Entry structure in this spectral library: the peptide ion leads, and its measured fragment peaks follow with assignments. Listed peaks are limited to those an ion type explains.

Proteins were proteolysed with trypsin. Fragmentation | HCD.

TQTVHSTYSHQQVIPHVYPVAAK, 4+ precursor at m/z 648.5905
129.1023, Intensität 999 y1-H2O
130.0864, Intensität 515 y1-NH3
136.0756, Intensität 273 immonium Y
147.1129, Intensität 866 y1
169.1337, Intensität 132 int. PV-CO
197.1277, Intensität 140 int. PV
201.1233, Intensität 145 y2-NH3
207.1246, Intensität 288 int. PH-CO
218.1501, Intensität 384 y2
225.0983, Intensität 139 int. HS
230.1136, Intensität 853 b2
235.1190, Intensität 264 int. PH
268.1657, Intensität 210 int. PVA
289.1877, Intensität 248 y3
313.1513, Intensität 267 b3-H2O
331.1617, Intensität 268 b3
338.1837, Intensität 143 int. TVH
442.7530, Intensität 128 y8(2+)
485.3041, Intensität 649 y5
491.2805, Intensität 558 y9(2+)
567.2911, Intensität 116 b5
615.6398, Intensität 337 b16(3+)
644.3331, Intensität 223 prec-NH3(4+)
675.6959, Intensität 117 y18(3+)
699.8250, Intensität 422 b12(2+)
703.0177, Intensität 142 b18(3+)
721.3799, Intensität 410 y19(3+)
735.3616, Intensität 153 b19(3+)
747.4442, Intensität 462 y7
749.3565, Intensität 499 b13(2+)
788.0811, Intensität 217 y21(3+)
805.9011, Intensität 469 b14(2+)
884.4997, Intensität 171 y8
922.9580, Intensität 163 b16(2+)
981.5536, Intensität 800 y9
1013.0314, Intensität 171 y18(2+)
P(correct): 0.99

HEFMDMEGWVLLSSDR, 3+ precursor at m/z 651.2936
120.0807, Intensität 999 immonium F
159.0917, Intensität 818 immonium W
175.1190, Intensität 622 y1
267.1090, Intensität 141 b2
464.2107, Intensität 424 y4
577.2933, Intensität 612 y5
660.2515, Intensität 155 b5
690.3780, Intensität 710 y6
789.4415, Intensität 352 y7
977.3396, Intensität 350 b8
1163.4185, Intensität 178 b9
P(correct): 0.99